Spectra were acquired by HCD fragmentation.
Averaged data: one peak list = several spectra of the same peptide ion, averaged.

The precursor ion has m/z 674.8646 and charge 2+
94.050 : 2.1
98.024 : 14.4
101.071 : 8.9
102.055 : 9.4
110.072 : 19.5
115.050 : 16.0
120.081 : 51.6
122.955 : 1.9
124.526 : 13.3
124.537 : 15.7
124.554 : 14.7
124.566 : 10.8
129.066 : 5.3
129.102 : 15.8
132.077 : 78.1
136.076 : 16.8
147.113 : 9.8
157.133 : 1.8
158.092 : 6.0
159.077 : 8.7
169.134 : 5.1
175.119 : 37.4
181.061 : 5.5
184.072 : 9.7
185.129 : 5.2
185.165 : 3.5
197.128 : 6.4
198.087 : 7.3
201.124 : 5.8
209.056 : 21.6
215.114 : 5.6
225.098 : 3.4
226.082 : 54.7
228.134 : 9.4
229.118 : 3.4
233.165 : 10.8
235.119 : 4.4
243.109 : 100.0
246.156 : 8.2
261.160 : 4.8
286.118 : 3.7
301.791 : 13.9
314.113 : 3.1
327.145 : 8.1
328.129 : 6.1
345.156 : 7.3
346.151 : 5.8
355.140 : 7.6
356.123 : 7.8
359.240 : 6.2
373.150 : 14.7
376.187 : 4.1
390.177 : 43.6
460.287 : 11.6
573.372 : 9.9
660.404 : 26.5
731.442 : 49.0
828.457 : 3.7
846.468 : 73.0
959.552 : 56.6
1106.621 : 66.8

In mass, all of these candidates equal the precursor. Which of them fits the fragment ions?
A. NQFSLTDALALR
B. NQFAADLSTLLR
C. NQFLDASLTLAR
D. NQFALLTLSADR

Choice C, NQFLDASLTLAR.

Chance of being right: 99%
Ion assignments: 243.109 = b2 | 846.468 = y8 | 1106.621 = y10 | 959.552 = y9 | 226.082 = b2-NH3 | 120.081 = immonium F | 731.442 = y7 | 390.177 = b3 | 175.119 = y1 | 660.404 = y6 | 373.150 = b3-NH3 | 460.287 = y4 | 233.165 = internal-FL-CO | 573.372 = y5 | 101.071 = immonium Q | 159.077 = internal-AS | 246.156 = y2 | 359.240 = y3 | 158.092 = y1-NH3 | 201.124 = internal-SL | 215.114 = a2 | 185.129 = internal-LA | 261.160 = internal-FL | 376.187 = internal-FLD | 828.457 = y8-H2O | 229.118 = internal-LD | 225.098 = b2-H2O | 157.133 = internal-LA-CO